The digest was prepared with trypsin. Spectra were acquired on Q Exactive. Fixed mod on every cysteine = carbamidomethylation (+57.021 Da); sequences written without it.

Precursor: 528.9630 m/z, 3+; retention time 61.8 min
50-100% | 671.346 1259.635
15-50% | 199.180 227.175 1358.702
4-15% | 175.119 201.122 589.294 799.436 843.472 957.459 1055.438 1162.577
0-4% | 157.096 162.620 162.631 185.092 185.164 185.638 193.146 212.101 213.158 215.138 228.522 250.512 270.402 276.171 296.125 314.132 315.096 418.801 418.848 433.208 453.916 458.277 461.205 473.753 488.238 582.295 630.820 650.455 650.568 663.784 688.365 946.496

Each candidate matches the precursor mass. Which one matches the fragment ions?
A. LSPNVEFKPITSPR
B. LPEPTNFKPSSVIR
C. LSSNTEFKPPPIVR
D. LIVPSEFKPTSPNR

Answer: D
Matched ions (b and y): 2 for A, 1 for B, 2 for C and 9 for D.

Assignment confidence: confident
Explained peaks:
157.096 int PS-CO
175.119 y1+
185.092 int PS
185.164 int IV-CO
199.180 a2+
212.101 int PN
213.158 int IV
227.175 b2+
276.171 int FK
296.125 int PSE-H2O
314.132 int PSE
461.205 int PSEF
473.753 y8++
589.294 int PSEFK
671.346 y6+
799.436 y7+
946.496 y8+
1162.577 y10+
1259.635 y11+
1358.702 y12+